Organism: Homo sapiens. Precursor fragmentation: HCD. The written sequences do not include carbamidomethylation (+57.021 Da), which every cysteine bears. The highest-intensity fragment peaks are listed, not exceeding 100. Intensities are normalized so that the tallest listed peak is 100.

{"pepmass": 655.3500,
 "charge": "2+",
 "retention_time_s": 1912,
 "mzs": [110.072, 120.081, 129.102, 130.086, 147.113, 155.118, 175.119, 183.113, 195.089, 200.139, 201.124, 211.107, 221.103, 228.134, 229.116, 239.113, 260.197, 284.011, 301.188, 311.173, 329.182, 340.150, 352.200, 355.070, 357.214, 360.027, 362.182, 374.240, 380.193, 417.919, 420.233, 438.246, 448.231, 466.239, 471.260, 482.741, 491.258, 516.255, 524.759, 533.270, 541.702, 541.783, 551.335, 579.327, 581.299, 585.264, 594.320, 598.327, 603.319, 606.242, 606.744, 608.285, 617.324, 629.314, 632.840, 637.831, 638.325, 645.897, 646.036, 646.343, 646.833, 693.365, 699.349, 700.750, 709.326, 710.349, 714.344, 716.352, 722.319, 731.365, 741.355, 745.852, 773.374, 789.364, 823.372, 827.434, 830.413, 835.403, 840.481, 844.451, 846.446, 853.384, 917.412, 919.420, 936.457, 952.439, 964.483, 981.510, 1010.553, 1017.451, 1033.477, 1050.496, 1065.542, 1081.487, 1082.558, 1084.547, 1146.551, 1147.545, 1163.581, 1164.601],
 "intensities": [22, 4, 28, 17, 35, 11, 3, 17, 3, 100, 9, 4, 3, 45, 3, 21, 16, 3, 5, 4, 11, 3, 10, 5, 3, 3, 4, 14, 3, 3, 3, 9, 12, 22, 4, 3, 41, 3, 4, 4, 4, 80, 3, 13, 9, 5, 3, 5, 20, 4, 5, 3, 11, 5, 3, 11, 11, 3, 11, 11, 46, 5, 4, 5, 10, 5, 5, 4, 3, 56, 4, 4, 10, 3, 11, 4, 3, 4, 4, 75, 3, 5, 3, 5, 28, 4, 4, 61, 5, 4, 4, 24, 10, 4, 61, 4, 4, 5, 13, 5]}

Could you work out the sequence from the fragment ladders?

The uncharged mass of the precursor at m/z 655.3500 (2+) is 1308.685 Da.

Reading from the C-terminal end, the y series starts at water plus a proton (19.018):
y1 147.113: +128.095 = K
y2 260.197: +113.084 = L/I
y3 374.240: +114.043 = N
y5 617.324: +243.084 = a gap that could be D + Q, or E + N, or G + W
y6 731.365: +114.041 = N
y7 844.451: +113.086 = L/I
y8 981.510: +137.059 = H
y9 1082.558: +101.048 = T
How far from the last y ion to MH+? 227.13 = a gap that could be A + R, or L/I + N, or Q + V

b ladder from the N-terminus, baseline proton = 1.007:
b2 228.134: +227.127 = a gap that could be A + R, or L/I + N, or Q + V
b3 329.182: +101.048 = T
b4 466.239: +137.057 = H
b5 579.327: +113.088 = L/I
b6 693.365: +114.038 = N
b8 936.457: +243.092 = a gap that could be D + Q, or E + N, or G + W
b9 1050.496: +114.039 = N
b10 1163.581: +113.085 = L/I
Step from the last b ion to MH+ less water: 128.10 = K

Sequence with mass gaps: (227.127 Da)THLN(243.092 Da)NLK. I and L are not distinguished.

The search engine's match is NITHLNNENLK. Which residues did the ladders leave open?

Gap 227.127 -> NI (227.127)
Gap 243.092 -> NE (243.086)
The whole peptide comes to 1308.679 Da, against 1308.685 measured.

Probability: 99%
Peaks accounted for:
m/z 110.072: immonium H
m/z 129.102: y1-18
m/z 130.086: y1-17
m/z 147.113: y1
m/z 200.139: a2
m/z 211.107: b2-17
m/z 221.103: internal-TH-18
m/z 228.134: b2
m/z 239.113: internal-TH
m/z 260.197: y2
m/z 301.188: a3
m/z 311.173: b3-18
m/z 329.182: b3
m/z 352.200: internal-ITH
m/z 357.214: y3-17
m/z 374.240: y3
m/z 438.246: a4
m/z 448.231: b4-18
m/z 466.239: b4
m/z 482.741: y8-17^2
m/z 491.258: y8^2
m/z 533.270: y9-17^2
m/z 541.783: y9^2
m/z 579.327: b5
m/z 598.327: y10^2
m/z 617.324: y5
m/z 646.343: precursor-18^2
m/z 646.833: precursor-17^2
m/z 693.365: b6
m/z 714.344: y6-17
m/z 731.365: y6
m/z 827.434: y7-17
m/z 844.451: y7
m/z 919.420: b8-17
m/z 936.457: b8
m/z 964.483: y8-17
m/z 981.510: y8
m/z 1033.477: b9-17
m/z 1050.496: b9
m/z 1065.542: y9-17
m/z 1082.558: y9
m/z 1146.551: b10-17
m/z 1147.545: b10-17 13C
m/z 1163.581: b10